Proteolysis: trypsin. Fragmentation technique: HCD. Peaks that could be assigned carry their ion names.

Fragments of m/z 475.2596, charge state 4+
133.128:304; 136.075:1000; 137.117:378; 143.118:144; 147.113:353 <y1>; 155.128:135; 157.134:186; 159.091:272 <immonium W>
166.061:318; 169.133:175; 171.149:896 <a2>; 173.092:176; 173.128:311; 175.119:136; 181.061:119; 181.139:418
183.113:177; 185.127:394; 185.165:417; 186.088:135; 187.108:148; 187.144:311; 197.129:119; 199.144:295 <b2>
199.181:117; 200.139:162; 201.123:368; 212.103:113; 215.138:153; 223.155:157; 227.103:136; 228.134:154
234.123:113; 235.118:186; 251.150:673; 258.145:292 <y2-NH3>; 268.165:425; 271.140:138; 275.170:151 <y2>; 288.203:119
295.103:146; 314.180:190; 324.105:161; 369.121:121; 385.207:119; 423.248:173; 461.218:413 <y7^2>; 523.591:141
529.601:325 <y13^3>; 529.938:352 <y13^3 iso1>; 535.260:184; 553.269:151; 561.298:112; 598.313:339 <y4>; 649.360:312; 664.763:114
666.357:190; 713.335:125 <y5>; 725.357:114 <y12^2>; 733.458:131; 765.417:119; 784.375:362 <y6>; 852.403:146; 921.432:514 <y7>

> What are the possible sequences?
1. VVIHTSNLIHADWHQK	99%

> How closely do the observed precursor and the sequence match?
The error is +7.1 ppm, given a calculated m/z of 475.2562.

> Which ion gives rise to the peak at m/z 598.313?
Peak at m/z 598.313, assigned y4: the last 4 residues (WHQK), charge 1+.